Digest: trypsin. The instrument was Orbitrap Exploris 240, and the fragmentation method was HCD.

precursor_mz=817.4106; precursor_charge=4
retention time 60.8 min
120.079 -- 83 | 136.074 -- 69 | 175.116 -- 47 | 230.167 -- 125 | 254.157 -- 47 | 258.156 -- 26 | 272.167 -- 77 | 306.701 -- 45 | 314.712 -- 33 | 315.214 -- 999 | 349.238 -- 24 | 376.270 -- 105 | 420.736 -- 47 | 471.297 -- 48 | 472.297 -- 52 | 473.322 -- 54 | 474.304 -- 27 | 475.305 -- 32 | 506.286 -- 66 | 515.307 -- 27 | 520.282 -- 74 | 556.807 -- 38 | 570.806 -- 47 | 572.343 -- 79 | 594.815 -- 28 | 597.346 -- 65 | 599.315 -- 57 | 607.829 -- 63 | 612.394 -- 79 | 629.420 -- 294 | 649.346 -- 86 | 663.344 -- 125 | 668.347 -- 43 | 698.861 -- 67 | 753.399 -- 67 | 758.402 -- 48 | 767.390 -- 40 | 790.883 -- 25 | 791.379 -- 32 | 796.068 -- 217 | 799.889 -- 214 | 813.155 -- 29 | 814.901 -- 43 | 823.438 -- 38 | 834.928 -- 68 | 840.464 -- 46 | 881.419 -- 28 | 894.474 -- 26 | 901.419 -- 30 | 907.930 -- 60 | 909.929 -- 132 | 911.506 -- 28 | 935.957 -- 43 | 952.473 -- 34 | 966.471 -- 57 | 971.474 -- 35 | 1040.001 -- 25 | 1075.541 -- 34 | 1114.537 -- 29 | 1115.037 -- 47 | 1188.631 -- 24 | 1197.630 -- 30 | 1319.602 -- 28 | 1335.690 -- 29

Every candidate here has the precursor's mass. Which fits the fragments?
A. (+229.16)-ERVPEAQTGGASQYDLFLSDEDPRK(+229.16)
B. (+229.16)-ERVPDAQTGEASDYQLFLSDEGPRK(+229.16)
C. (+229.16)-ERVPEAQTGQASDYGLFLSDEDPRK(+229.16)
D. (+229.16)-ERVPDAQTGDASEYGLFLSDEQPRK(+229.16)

(+229.16)-ERVPEAQTGQASDYGLFLSDEDPRK(+229.16), listed as C. Matched b and y ion counts: 24 for A, 6 for B, 30 for C and 6 for D.

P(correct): 99%
Peak labels: 376.270 -> y1 | 629.420 -> y3 | 315.214 -> y3++ | 1075.541 -> y7 | 1188.631 -> y8 | 594.815 -> y8++ | 1335.690 -> y9 | 668.347 -> y9++ | 753.399 -> y11++ | 834.928 -> y12++ | 935.957 -> y14++ | 971.474 -> y15++ | 1114.537 -> y18++ | 515.307 -> b2 | 258.156 -> b2++ | 840.464 -> b5 | 420.736 -> b5++ | 911.506 -> b6 | 520.282 -> b7++ | 570.806 -> b8++ | 1197.630 -> b9 | 599.315 -> b9++ | 663.344 -> b10++ | 698.861 -> b11++ | 799.889 -> b13++ | 881.419 -> b14++ | 909.929 -> b15++ | 966.471 -> b16++ | 1040.001 -> b17++ | 1319.602 -> b22++ | 612.394 -> y3-NH3 | 306.701 -> y3-NH3++ | 597.346 -> b3-NH3 | 823.438 -> b5-NH3 | 894.474 -> b6-NH3 | 790.883 -> b13-H2O++ | 791.379 -> b13-NH3++ | 901.419 -> b15-NH3++ | 813.155 -> precursor-NH3++++ | 254.157 -> int. PR | 120.079 -> imm F | 136.074 -> imm Y | 230.167 -> cleaved tag | 1115.037 -> y18++ 13C